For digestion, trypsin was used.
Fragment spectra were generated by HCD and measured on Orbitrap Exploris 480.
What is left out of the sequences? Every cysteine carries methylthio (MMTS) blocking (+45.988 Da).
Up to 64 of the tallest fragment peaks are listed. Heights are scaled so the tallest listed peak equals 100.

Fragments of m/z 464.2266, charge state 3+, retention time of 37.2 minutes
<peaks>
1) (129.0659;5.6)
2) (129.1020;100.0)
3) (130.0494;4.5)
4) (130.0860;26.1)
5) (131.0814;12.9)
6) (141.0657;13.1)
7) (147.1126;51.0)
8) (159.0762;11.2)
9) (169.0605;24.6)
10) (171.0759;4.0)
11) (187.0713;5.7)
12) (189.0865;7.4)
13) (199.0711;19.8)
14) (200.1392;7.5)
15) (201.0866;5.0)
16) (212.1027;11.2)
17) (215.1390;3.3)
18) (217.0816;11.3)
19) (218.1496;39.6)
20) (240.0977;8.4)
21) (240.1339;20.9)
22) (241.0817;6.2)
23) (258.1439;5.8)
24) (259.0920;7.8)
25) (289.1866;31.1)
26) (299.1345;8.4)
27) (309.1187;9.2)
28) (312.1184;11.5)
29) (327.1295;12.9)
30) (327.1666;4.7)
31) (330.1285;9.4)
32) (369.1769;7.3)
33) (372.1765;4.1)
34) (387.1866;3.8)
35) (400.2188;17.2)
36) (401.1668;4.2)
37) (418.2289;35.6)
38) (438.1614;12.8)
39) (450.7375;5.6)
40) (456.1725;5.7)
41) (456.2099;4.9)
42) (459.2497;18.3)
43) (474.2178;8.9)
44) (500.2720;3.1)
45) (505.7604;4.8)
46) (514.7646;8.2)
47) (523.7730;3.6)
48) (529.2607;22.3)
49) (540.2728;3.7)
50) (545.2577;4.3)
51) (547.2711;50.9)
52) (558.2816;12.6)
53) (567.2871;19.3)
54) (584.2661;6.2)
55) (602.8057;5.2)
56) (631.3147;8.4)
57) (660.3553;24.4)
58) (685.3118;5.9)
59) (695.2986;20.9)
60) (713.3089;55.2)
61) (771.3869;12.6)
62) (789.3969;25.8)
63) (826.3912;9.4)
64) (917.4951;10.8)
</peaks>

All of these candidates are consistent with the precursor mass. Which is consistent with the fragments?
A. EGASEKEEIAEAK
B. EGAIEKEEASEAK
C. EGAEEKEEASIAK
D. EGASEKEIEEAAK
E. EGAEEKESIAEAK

D. b and y ion matches: 12 for A, 6 for B, 6 for C, 14 for D and 7 for E.

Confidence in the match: very high, 99%
What each peak is: 129.1020 = y1-H2O, 713.3089 = b7-H2O, 147.1126 = y1, 547.2711 = y5, 218.1496 = y2, 418.2289 = y4, 289.1866 = y3, 130.0860 = y1-NH3, 789.3969 = y7, 169.0605 = b2-H2O, 660.3553 = y6, 529.2607 = y5-H2O, 240.1339 = int. EK-H2O, 199.0711 = int. SE-H2O, 567.2871 = y10++, 459.2497 = y8++, 400.2188 = y4-H2O, 327.1295 = b4-H2O, 771.3869 = y7-H2O, 558.2816 = y10-H2O++, 312.1184 = int. EEA-H2O, 217.0816 = int. SE, 159.0762 = a2, 917.4951 = y8, 330.1285 = int. EEA, 826.3912 = b8-H2O, 474.2178 = int. SEKE, 631.3147 = y12++, 240.0977 = b3-H2O, 514.7646 = y9-H2O++, 259.0920 = int. EE, 200.1392 = y2-H2O, 189.0865 = int. SE-CO, 369.1769 = int. EKE-H2O, 241.0817 = int. EE-H2O, 584.2661 = b6-H2O, 258.1439 = int. EK, 187.0713 = b2, 456.1725 = b5-H2O, 129.0659 = int. GA, 450.7375 = y8-NH3++, 602.8057 = y11++, 201.0866 = int. EA, 401.1668 = int. EEAA, 372.1765 = int. EIE, 387.1866 = int. EKE, 523.7730 = y9++, 500.2720 = int. EKEI